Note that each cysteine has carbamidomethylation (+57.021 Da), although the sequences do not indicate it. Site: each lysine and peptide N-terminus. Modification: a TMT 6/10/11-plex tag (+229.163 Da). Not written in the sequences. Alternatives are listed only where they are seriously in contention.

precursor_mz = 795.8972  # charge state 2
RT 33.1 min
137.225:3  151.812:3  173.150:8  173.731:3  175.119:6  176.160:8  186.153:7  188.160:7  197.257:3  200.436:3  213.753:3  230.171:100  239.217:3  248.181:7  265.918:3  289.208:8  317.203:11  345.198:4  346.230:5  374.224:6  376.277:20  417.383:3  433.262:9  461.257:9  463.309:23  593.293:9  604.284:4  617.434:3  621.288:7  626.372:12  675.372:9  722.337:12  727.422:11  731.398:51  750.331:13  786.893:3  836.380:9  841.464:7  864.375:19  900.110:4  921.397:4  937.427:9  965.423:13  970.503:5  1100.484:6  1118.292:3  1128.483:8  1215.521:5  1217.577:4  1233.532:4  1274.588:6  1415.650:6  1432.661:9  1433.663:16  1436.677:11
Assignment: SGSCENTYSK (confidence 0.99)
Monoisotopic mass: 1589.7761 Da
Precursor mass error: +2.3 ppm
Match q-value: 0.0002
Protein: Laminin subunit gamma-1 (Lamc1, P02468)
Protein positions: 177-186
Measured neutral mass: 1589.780 Da
Termini: one end was not made by the enzyme
Assigned peaks:
tag ion: 230.171
a1: 289.208
b1: 317.203
a2: 346.230
b2: 374.224
y1: 376.277
a3: 433.262
b3: 461.257
y2: 463.309
a4: 593.293
b4: 621.288
y3: 626.372
a5: 722.337
y4: 727.422
b5: 750.331
precursor-H2O(2+): 786.893
a6: 836.380
y5: 841.464
b6: 864.375
a7: 937.427
b7: 965.423
y6: 970.503
a8: 1100.484
b8: 1128.483
b9: 1215.521
y8: 1217.577
y9: 1274.588

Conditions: The sample was sourced from Mus musculus. Triton X-100 insoluble spinal cord fraction, EasyPep trypsin/Lys-C digestion, TMT labelling, pooled, high-pH reversed-phase fractionation into 8 fractions, 135 min nanoLC gradient, Orbitrap Fusion Lumos, MS2 at 50k resolution. Protease for the digest: trypsin. Spectrometer: Orbitrap Fusion Lumos.